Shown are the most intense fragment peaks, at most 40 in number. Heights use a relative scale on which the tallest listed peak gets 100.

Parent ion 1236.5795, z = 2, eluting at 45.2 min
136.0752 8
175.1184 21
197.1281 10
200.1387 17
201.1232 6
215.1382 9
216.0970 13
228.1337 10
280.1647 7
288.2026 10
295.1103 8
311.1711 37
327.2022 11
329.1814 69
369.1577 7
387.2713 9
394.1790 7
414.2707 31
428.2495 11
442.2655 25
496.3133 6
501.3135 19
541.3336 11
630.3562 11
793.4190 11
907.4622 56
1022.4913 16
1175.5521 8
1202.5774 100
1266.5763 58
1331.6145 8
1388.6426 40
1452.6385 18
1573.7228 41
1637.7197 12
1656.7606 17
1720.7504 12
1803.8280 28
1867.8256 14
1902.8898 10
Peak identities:
136.0752: immonium Y
175.1184: y1
197.1281: b2-18
200.1387: internal NI-28
215.1382: b2
216.0970: internal TN
228.1337: internal NI
288.2026: y2
295.1103: internal FM[Oxidation]
311.1711: b3-18
327.2022: internal NIV
329.1814: b3
387.2713: y3
394.1790: internal VFM[Oxidation]
414.2707: a4
428.2495: internal TNIV
442.2655: b4
501.3135: y4
541.3336: b5
630.3562: y5
793.4190: y6
907.4622: y7
1022.4913: y8
1202.5774: y10-64
1266.5763: y10
1331.6145: y11-64
1388.6426: y12-64
1452.6385: y12
1573.7228: y14-64
1637.7197: y14
1720.7504: y15-64
1867.8256: y16-64
Sequences that fit: {"LTNIVFM[Oxidation]GQGEPM[Oxidation]DNYENVLR": "99%"}
Modified residues: oxidation on M7 and oxidation on M13 | Intensity explained: 89% | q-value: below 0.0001 | Source protein: Probable dual-specificity RNA methyltransferase RlmN (rlmN, A0A2G8I5A5) | Protein positions: 150-170

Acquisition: Sampled organism(s): Prevotella intermedia ATCC 25611 = DSM 20706. Sample details: strain: ATCC 25611; medium: brain-heart infusion and tryptic soy broth with hemin, vitamin K and cysteine; time: 24 h growth. Digestion: trypsin. Instrument for these spectra: Orbitrap Fusion Lumos.